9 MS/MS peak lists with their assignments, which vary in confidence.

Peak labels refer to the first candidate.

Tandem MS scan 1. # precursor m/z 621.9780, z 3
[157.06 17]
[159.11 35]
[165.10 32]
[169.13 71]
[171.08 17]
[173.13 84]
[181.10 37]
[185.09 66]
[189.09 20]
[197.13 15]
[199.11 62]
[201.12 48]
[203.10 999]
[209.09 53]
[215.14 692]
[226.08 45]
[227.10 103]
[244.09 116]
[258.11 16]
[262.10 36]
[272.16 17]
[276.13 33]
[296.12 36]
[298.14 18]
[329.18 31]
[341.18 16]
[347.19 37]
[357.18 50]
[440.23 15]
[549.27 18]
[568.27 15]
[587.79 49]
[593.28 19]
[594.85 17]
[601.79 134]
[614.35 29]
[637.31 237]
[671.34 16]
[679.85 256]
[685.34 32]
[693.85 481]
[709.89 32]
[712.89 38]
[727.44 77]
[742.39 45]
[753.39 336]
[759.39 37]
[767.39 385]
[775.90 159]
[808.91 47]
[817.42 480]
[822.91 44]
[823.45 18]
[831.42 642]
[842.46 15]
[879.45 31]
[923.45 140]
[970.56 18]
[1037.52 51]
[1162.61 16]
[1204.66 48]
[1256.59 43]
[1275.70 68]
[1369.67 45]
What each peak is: none
Peptide candidates: unassigned

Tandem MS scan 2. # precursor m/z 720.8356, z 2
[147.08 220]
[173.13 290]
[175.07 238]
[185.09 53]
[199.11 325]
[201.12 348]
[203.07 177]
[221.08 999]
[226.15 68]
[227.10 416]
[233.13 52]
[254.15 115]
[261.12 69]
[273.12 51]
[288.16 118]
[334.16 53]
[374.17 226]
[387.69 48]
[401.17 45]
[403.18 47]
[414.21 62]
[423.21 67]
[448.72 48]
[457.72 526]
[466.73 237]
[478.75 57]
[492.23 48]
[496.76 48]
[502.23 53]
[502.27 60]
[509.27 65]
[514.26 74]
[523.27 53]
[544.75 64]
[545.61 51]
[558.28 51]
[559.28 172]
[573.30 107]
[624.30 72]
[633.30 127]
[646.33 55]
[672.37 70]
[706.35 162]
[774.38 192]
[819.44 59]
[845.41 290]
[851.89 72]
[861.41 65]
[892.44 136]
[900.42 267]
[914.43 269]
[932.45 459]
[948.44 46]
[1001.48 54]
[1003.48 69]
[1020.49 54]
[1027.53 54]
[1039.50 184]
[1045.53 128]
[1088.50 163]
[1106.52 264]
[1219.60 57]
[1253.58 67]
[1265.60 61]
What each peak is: none
Peptide candidates: no reliable match

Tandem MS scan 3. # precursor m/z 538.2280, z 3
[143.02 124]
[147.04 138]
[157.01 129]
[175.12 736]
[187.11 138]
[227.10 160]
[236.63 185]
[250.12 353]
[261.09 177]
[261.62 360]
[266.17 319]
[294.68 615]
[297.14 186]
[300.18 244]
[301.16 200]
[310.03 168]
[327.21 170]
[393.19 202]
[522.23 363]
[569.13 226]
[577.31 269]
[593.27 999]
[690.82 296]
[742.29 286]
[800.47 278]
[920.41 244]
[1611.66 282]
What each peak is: none
Peptide candidates: no peptide assigned

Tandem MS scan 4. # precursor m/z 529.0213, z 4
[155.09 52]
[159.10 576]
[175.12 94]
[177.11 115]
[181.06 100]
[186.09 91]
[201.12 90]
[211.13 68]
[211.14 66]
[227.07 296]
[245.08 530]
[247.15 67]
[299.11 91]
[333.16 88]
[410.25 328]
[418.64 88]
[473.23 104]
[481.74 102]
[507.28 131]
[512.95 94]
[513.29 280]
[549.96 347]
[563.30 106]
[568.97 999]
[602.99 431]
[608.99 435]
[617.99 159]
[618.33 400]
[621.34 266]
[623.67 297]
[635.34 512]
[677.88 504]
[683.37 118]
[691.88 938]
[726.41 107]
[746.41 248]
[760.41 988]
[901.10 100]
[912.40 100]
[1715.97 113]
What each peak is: none
Peptide candidates: no confident match

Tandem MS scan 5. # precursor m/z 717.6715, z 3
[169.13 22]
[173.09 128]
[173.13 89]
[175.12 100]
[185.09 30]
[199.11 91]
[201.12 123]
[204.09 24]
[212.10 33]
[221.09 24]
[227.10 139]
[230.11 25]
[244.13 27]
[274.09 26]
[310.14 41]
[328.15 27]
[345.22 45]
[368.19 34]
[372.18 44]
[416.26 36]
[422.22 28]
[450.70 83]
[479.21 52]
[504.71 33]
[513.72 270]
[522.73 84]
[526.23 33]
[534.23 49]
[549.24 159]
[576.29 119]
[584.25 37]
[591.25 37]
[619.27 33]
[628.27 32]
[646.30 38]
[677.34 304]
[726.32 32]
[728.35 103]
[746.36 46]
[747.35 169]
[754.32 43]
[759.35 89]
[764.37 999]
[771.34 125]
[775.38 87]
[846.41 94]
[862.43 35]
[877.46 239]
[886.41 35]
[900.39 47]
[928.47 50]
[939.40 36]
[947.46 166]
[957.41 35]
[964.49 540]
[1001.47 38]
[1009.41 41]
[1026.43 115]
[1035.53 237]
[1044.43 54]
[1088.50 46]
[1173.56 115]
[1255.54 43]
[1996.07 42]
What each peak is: none
Peptide candidates: no reliable match

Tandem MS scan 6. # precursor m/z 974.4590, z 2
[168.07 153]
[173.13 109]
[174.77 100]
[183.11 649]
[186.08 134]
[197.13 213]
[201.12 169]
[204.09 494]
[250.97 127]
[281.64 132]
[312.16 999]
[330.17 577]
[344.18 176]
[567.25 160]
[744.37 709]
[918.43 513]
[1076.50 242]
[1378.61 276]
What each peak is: y7 at 744.37; y9 +SS at 918.43; y11 +SA at 1076.50; b2 +VT at 201.12; b3 +E at 330.17; b2-H2O at 183.11; b3-H2O at 312.16; a2 at 173.13; TEI internal at 344.18
Peptide candidates:
  VTEIQDWSASSPHSAAYV (confidence 90%)
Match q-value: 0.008 | From protein: E3 ubiquitin-protein ligase MIB1 (Mib1, Q80SY4)

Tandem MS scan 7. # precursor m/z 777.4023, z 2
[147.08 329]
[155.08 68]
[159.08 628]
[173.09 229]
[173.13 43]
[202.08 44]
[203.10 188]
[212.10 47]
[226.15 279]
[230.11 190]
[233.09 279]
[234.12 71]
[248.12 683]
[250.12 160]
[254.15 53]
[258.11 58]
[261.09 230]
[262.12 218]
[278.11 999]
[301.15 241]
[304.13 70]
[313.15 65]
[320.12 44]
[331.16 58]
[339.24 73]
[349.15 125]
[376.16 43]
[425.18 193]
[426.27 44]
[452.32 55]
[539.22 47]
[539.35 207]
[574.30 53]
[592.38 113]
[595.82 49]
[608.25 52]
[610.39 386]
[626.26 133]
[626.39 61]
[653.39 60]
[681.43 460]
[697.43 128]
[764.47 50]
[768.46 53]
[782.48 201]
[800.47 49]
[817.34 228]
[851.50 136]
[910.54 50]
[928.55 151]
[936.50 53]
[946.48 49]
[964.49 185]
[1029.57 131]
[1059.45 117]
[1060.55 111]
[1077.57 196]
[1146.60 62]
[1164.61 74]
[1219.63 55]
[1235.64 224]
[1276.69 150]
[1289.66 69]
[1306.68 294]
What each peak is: none
Peptide candidates: unidentified

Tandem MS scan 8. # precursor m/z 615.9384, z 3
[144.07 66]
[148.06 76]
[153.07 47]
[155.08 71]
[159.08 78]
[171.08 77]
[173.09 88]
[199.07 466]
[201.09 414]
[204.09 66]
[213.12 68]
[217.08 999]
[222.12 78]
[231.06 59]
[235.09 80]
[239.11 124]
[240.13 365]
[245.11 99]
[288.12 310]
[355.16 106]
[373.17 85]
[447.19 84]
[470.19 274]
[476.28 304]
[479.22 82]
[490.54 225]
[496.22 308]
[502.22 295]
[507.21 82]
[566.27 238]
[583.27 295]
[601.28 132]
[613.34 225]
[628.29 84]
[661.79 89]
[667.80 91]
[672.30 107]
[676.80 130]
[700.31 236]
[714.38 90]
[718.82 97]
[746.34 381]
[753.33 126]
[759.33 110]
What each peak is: none
Peptide candidates: unidentified

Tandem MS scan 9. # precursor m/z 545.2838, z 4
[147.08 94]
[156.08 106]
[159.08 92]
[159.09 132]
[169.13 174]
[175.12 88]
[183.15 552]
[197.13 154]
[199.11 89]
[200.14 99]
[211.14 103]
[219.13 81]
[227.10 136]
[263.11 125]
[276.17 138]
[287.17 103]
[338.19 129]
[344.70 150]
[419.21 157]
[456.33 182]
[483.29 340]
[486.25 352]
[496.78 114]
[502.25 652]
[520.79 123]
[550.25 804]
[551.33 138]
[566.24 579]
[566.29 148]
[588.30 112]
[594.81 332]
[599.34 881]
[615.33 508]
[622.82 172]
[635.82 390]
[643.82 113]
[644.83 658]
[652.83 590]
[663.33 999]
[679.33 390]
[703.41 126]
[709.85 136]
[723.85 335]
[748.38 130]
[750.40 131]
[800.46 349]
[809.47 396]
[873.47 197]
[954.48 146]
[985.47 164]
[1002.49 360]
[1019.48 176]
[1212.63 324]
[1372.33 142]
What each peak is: none
Peptide candidates: none found

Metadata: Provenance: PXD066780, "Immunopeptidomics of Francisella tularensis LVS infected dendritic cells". Data were acquired on peptides that had not been treated with a protease. Acquisition was done on Q Exactive.